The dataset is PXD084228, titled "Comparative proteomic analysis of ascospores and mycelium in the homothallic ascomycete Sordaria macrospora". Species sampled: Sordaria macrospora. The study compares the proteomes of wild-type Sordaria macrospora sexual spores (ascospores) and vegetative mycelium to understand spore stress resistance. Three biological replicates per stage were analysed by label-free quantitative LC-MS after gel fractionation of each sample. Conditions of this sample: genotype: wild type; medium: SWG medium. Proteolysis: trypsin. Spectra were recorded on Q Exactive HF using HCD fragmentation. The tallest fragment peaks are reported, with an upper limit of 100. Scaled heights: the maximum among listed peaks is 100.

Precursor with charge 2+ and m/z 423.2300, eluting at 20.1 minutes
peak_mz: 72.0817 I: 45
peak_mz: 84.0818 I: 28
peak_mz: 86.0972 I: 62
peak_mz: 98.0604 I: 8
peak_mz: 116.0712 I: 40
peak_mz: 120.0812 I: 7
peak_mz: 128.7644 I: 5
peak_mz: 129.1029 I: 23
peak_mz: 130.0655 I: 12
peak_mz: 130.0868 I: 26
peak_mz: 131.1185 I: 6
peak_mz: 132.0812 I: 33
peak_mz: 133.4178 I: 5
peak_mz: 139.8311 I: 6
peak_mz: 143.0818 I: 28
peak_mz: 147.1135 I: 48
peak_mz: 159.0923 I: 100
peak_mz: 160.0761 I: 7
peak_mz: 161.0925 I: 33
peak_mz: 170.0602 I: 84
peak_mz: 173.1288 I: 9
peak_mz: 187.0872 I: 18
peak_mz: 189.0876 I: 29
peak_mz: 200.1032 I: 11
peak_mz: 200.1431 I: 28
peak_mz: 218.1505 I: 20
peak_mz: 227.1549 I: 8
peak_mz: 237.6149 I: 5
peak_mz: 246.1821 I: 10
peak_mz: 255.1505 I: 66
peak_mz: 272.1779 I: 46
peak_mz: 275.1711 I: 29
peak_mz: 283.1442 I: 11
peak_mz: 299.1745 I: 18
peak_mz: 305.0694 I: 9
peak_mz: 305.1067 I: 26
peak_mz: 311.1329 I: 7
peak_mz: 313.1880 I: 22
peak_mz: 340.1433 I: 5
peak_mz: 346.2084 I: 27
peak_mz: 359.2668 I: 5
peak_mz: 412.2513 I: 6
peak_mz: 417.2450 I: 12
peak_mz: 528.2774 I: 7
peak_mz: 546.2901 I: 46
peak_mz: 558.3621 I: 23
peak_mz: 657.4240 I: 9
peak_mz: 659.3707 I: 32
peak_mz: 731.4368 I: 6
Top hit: WLEAAGAK
How sure: almost certain
Alternatives: n/a
Monoisotopic mass: 844.4443 Da | Cleavages seen: 7 of 7 | Species: Sordaria macrospora | Neutral mass: 844.445 Da | Stretches of unproven order: none
Matched peaks: 84.0818 [K-NH3 immonium], 86.0972 [L/I immonium], 129.1029 [y_1-H2O], 130.0868 [y_1-NH3], 147.1135 [y_1], 159.0923 [W immonium], 200.1032 [internal AAG], 218.1505 [y_2], 272.1779 [a_2], 275.1711 [y_3], 346.2084 [y_4], 417.2450 [y_5], 528.2774 [y_6-H2O], 546.2901 [y_6], 659.3707 [y_7]